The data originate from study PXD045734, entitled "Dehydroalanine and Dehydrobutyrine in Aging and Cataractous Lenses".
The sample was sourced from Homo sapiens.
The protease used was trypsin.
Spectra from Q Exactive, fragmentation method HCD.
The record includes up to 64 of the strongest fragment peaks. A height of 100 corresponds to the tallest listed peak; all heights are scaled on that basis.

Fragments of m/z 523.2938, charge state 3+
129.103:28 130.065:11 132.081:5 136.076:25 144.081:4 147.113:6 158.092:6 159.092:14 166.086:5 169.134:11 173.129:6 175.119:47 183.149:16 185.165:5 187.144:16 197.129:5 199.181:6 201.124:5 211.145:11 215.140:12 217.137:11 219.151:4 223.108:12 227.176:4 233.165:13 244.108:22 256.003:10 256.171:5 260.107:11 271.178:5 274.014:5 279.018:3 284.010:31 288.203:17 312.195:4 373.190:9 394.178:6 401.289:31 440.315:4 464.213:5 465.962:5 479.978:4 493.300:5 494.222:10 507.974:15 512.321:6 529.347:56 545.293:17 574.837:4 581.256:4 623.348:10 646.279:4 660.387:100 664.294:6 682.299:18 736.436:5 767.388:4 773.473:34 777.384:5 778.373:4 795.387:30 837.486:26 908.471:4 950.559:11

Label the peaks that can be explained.
imm Y at 136.076, y1-NH3 at 158.092, y1 at 175.119, internal TL-CO at 187.144, internal TL-H2O at 197.129, internal LI-CO at 199.181, internal TL at 215.140, a2 at 223.108, internal LI at 227.176, internal MQ at 260.107, y2-NH3 at 271.178, y2 at 288.203, internal IMQ at 373.190, y3 at 401.289, b4 at 494.222, y4-NH3 at 512.321, y4 at 529.347, b5 at 581.256, y5 at 660.387, b6-H2O at 664.294, b6 at 682.299, y6 at 773.473, b7-H2O at 777.384, b7-NH3 at 778.373, b7 at 795.387, b8 at 908.471

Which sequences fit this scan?
SYKDSTLIMQLLR
Est. probability: 99%

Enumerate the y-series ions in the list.
y1, y2, y3, y4, y5 and y6.

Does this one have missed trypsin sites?
1 missed, following K3.